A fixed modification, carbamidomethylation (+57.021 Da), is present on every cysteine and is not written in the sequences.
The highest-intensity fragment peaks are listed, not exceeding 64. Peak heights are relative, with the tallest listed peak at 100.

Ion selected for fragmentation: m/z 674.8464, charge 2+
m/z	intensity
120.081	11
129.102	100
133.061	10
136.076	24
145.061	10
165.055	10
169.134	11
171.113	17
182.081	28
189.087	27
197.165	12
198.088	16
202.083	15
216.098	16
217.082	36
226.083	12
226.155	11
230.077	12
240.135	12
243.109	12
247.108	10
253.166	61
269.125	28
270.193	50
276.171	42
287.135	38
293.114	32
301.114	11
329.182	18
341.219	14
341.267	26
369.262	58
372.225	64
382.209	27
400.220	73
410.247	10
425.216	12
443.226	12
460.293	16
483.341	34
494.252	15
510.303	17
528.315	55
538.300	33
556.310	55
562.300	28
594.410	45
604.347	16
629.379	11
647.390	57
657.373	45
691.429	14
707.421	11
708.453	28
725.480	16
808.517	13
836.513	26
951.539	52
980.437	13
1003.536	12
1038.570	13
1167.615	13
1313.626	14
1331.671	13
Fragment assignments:
253.166: b2-NH3+
369.262: b3+
951.539: b8+
270.193: b2+
594.410: b5+
293.114: y2-H2O+
182.081: y1+
708.453: b6+
341.267: a3+
836.513: b7+
136.076: immonium Y
691.429: b6-NH3+
808.517: a7+
980.437: y8+
1038.570: b9+
1167.615: b10+
410.247: b7-NH3++
Possible identities:
* IRVPKNQDSEY, probability 99%
Modified residues: none
Calculated monoisotopic mass: 1347.6783 Da
Mass error: -0.0 ppm
Share of listed intensity explained: 31%
Bond coverage: 8 of 10
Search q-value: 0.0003

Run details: This one is from Caenorhabditis elegans. Conditions of this sample: strain: syp-4::ha(ie29); gfp::cosa-1(meIs8); genotype: HA-tagged SYP-4, GFP-tagged COSA-1; material: meiotic nuclei from germline; time: young adult (48 hours after L1); medium: peptone-enriched nematode growth medium with E. coli OP50; treatment: bait: anti-HA antibody (SYP-4::HA); extract: anti-HA immunoprecipitation, in-gel digestion. Protein cleavage by chymotrypsin.